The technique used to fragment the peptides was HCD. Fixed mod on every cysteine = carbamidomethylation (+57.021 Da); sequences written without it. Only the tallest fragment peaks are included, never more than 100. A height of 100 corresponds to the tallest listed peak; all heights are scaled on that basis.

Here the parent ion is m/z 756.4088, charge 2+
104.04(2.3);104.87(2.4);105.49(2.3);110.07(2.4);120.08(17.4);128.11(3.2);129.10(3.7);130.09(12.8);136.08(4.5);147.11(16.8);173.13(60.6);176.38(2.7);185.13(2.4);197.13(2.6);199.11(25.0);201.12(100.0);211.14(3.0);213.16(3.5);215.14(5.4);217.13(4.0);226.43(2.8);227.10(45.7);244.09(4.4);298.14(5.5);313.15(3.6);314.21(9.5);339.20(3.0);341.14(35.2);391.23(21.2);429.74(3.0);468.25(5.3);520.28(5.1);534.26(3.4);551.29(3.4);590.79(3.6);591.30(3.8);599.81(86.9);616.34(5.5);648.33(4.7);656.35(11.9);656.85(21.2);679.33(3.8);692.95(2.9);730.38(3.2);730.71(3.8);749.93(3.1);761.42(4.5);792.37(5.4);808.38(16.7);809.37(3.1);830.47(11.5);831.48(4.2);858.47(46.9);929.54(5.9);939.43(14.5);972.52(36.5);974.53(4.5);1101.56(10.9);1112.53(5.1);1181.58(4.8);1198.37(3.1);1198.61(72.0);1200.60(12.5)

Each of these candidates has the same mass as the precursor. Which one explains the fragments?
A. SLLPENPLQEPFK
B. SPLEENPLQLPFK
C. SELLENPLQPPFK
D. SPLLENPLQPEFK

Option: A; peptide: SLLPENPLQEPFK. Matching b and y ions: 15 for A, 2 for B, 3 for C and 9 for D.

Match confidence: 0.99
Marked peaks:
201.12,b2
599.81,y10++
1198.61,y10
173.13,a2
858.47,y7
227.10,int PE
972.52,y8
341.14,int PEN
199.11,int PE-CO
391.23,y3
120.08,F immonium
147.11,y1
130.09,y1-NH3
656.35,y11++
1101.56,y9
314.21,b3
468.25,int PLQE
520.28,y4
1181.58,y10-NH3
648.33,y5
974.53,b9-H2O
761.42,y6
244.09,int EN
591.30,y10-NH3++
129.10,y1-H2O
551.29,y9++
429.74,y7++
211.14,int LP
339.20,int PLQ